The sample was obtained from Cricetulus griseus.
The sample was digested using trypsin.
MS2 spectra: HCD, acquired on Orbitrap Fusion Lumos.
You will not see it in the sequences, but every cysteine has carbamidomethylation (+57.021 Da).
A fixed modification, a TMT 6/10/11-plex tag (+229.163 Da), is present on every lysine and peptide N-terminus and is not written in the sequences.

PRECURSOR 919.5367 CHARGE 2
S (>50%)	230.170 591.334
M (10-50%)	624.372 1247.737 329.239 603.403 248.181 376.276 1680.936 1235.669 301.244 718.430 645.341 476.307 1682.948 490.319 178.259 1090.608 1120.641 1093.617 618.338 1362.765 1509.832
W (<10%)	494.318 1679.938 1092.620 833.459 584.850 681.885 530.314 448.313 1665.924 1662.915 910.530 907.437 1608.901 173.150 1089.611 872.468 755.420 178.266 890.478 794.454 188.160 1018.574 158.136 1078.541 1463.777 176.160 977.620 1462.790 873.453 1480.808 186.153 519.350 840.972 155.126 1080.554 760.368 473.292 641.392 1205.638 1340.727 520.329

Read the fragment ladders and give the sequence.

Precursor m/z 919.5367, charge 2+, neutral mass 1837.059 Da.

y ladder (C-terminus first), start = water + proton (19.018):
y1 376.276: +357.258 = K(+229.16)
y2 490.319: +114.043 = N
y3 603.403: +113.084 = L/I
y4 718.430: +115.027 = D
y5 833.459: +115.029 = D
y7 1247.737: +414.278 = possibly G + K(+229.16) (order not shown)
y8 1362.765: +115.028 = perhaps D
y9 1509.832: +147.067 = F
Step from the final y ion to the whole peptide (MH+): 328.23 = V with the terminal +229.16

b ladder as read from the N-terminus, with a proton (1.007) as the base:
b1 329.239: +328.232 = V with the terminal +229.16
b2 476.307: +147.068 = F
b3 591.334: +115.027 = perhaps D
b ion 1120.641: +529.307 = a gap, left open
b ion 1235.669: +115.028 = D
b ion 1462.790: +227.121 = possibly A + R, or L/I + N, or Q + V (order not shown)
The whole peptide (MH+ - H2O) lies 357.27 above the last b ion, matching K(+229.16)

Reading, N- to C-terminus: VF[gap 115.027][gap 414.278]DDLNK (unresolved stretches are given as masses). Leu and Ile weigh the same, so both are written L.

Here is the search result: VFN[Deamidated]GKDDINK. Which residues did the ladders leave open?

115.027: N[Deamidated], 115.027 by calculation
414.278: GK[TMT6plex], 414.279 by calculation
The whole peptide comes to 1837.055 Da, against 1837.059 measured.

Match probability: 98%
Identified fragments: cleaved tag (230.170), a1 (301.244), b1 (329.239), y1 (376.276), a2 (448.313), y2-NH3 (473.292), b2 (476.307), y2 (490.319), int(N[Deamidated]GK) (530.314), b3 (591.334), y3 (603.403), b7++ (618.338), y7++ (624.372), int(N[Deamidated]GKD) (645.341), y8++ (681.885), y4 (718.430), y9++ (755.420), y5 (833.459), p-H2O++ (910.530), b6 (1120.641), b7 (1235.669), y7 (1247.737), y8 (1362.765), b9 (1462.790), y9 (1509.832)